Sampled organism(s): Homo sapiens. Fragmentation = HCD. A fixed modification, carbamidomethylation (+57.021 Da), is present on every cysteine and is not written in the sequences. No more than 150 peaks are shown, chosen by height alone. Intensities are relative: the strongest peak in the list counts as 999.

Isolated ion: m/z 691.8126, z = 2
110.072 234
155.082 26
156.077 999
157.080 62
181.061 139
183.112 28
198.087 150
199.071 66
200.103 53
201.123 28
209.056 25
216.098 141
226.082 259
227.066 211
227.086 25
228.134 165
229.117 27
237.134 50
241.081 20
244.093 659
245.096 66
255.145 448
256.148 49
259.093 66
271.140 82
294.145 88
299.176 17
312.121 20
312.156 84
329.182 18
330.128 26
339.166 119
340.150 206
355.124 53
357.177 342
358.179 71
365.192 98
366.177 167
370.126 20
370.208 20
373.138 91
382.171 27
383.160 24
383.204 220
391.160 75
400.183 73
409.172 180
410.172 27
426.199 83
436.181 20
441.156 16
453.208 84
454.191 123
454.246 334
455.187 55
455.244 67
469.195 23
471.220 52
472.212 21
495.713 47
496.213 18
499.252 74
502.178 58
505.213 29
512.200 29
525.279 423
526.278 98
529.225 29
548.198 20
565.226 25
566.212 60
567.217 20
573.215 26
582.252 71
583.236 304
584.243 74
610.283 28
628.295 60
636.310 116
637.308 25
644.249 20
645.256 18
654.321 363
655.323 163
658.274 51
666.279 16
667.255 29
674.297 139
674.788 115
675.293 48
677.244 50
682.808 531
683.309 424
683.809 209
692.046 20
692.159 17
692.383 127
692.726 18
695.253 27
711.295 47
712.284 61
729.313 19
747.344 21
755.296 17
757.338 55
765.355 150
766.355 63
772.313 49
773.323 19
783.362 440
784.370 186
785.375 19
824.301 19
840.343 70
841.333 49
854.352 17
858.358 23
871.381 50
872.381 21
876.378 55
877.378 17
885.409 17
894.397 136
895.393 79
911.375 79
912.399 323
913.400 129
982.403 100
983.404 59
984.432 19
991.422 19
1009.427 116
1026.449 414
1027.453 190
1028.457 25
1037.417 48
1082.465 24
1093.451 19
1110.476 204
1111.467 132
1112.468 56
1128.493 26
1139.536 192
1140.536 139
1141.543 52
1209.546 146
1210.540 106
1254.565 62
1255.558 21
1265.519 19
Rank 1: QDLNEEEAAQVH
ID confidence: 99%
Other possibilities: nothing close
Modifications: none; Chemical formula: C56H87N17O24; Calculated monoisotopic mass: 1381.6110 Da; Matched intensity: 78%; Source protein: Protein FAM13C (FAM13C, Q8NE31); Residues the ladder does not order: none
Peaks accounted for:
- y1, 156.077
- y2, 255.145
- y3, 383.204
- y4, 454.246
- y5, 525.279
- y6, 654.321
- y7, 783.362
- y8, 912.399
- y9, 1026.449
- y10, 1139.536
- y11, 1254.565
- b2, 244.093
- b3, 357.177
- b4, 471.220
- y2-H2O, 237.134
- y3-H2O, 365.192
- y3-NH3, 366.177
- y6-H2O, 636.310
- y7-H2O, 765.355
- y8-H2O, 894.397
- y9-NH3, 1009.427
- y9-NH3²⁺, 505.213
- b2-H2O, 226.082
- b2-NH3, 227.066
- b3-H2O, 339.166
- b3-NH3, 340.150
- b4-H2O, 453.208
- b4-NH3, 454.191
- b5-H2O, 582.252
- b5-NH3, 583.236
- b6-H2O, 711.295
- b6-NH3, 712.284
- b7-H2O, 840.343
- b8-H2O, 911.375
- b10-H2O, 1110.476
- b11-H2O, 1209.546
- a2, 216.098
- a3, 329.182
- prec-H2O²⁺, 682.808
- int(AQ), 200.103
- int(DL-CO), 201.123
- int(LN), 228.134
- int(DL), 229.117
- int(EE-H2O), 241.081
- int(EE), 259.093
- int(AAQ), 271.140
- int(EEA-H2O), 312.121
- int(EEA), 330.128
- int(NEE-H2O), 355.124
- int(AAQV), 370.208
- int(NEE), 373.138
- int(EAAQ), 400.183
- int(NEEE), 502.178
- imm. H, 110.072
- y1 13C, 157.080
- b2-H2O 13C, 227.086
- b2 13C, 245.096
- y2 13C, 256.148
- b3 13C, 358.179
- y5 13C, 526.278
- b5-NH3 13C, 584.243
- y6-H2O 13C, 637.308
- y6 13C, 655.323
- prec-H2O²⁺ 13C, 683.309
- prec-H2O²⁺ 13C2, 683.809
- y7-H2O 13C, 766.355
- y7 13C, 784.370
- y7 13C2, 785.375
- y8-H2O 13C, 895.393
- y8 13C, 913.400
- y9 13C, 1027.453
- y9 13C2, 1028.457
- y10 13C, 1140.536
- y10 13C2, 1141.543
- b11-H2O 13C, 1210.540
- y11 13C, 1255.558